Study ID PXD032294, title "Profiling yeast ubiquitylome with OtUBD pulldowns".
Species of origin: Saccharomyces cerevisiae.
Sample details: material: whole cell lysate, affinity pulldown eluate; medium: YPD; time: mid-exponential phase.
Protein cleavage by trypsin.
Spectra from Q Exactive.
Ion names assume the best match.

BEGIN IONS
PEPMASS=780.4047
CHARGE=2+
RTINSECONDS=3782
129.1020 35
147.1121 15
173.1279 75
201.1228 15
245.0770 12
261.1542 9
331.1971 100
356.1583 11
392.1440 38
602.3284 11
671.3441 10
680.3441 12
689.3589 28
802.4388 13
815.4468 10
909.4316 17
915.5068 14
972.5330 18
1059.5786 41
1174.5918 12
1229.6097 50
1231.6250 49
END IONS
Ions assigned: 147.1121 y1 +K, 331.1971 y3 +PS, 602.3284 y5 +RD, 689.3589 y6 +S, 802.4388 y7 +I, 1059.5786 y10 +SGL, 1174.5918 y11 +D, 1231.6250 y12 +G, 680.3441 y13++ +Q, 201.1228 b2 +SL, 1229.6097 b12, 129.1020 y1-H2O, 671.3441 y6-H2O, 173.1279 a2
Peptide call: SLQGDSGLISRDPSK, secure, 99%
PTMs: none
Chemical formula: C64H110N20O25
Calculated mass: 1558.7951 Da
Precursor mass error: -0.2 ppm
Intensity explained: 78%
Bond coverage: 9 of 14
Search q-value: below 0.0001
Precursor neutral mass: 1558.795 Da